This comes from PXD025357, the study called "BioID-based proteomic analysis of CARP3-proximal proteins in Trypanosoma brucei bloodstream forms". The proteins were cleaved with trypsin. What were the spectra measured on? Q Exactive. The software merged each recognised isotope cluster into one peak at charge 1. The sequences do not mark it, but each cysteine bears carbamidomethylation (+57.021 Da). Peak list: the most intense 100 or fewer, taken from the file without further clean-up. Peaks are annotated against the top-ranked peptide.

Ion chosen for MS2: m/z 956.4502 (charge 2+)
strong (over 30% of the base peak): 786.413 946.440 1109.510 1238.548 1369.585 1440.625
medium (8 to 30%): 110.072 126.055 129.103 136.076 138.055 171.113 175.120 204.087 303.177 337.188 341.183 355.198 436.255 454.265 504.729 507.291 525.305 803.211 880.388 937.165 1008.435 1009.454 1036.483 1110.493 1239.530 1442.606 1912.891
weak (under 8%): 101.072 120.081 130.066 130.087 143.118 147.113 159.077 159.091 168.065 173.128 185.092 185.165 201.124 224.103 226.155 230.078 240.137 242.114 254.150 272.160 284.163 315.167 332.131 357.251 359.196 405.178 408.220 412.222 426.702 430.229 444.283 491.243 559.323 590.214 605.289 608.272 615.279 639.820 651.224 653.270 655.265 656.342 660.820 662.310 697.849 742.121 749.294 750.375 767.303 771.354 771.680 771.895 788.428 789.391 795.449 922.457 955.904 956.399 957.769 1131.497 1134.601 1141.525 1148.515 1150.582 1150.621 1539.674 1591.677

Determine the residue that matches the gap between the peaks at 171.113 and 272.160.
The spacing of 101.047 matches threonine (T), whose residue mass is 101.048.

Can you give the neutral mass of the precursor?
1910.886 Da; that is (m/z − 1.00728) times 2.

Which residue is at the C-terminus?
R (arginine).

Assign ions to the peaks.
175.12 y1 +R; 303.18 y2 +Q; 786.41 y7; 946.44 y8 +C; 1109.51 y9 +Y; 1238.55 y10 +E; 1369.59 y11 +M; 1440.63 y12 +A; 171.11 b2 +LG; 272.16 b3 +T; 254.15 b3-H2O; 355.20 b4-H2O; 454.27 b5-H2O; 525.31 b6-H2O; 656.34 b7-H2O; 143.12 a2; 159.08 GT internal; 173.13 TV-CO internal; 201.12 TV internal; 224.10 PGS-H2O internal; 242.11 PGS internal; 101.07 immonium Q; 136.08 immonium Y

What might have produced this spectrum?
LGTTVAMEYCPGSLEQR, firm